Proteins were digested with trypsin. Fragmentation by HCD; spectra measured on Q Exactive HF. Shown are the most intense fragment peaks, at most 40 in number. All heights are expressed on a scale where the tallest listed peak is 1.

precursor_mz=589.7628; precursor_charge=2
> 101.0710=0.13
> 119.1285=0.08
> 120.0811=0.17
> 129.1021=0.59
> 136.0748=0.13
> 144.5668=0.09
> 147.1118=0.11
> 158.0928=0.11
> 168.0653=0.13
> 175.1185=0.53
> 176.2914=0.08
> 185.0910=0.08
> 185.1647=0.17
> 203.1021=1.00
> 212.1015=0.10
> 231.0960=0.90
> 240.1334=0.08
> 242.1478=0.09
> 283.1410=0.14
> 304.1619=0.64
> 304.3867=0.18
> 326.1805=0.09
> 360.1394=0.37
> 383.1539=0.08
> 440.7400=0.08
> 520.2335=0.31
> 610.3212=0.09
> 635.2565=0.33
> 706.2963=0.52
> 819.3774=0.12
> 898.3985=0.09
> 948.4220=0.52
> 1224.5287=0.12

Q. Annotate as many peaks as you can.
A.
* 175.1185 = y1+ +R
* 304.1619 = y2+ +E
* 520.2335 = y4+ +TD
* 635.2565 = y5+ +D
* 706.2963 = y6+ +A
* 819.3774 = y7+ +L
* 948.4220 = y8+ +E
* 231.0960 = b2+ +TE
* 360.1394 = b3+ +E
* 158.0928 = y1-NH3+
* 203.1021 = a2+

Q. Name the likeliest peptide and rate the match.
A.
* TEELADTDER	near certain, 99%

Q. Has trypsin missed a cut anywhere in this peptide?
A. None present.

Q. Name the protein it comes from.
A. Uncharacterized protein (PCOR1329_LOCUS43130, A0ABN9TWZ5, Prorocentrum cordatum), residues 225 to 234 (other genes whose proteins hold it: 1).

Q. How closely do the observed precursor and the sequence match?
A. From the calculated m/z, 589.7622, an error of +1.0 ppm follows.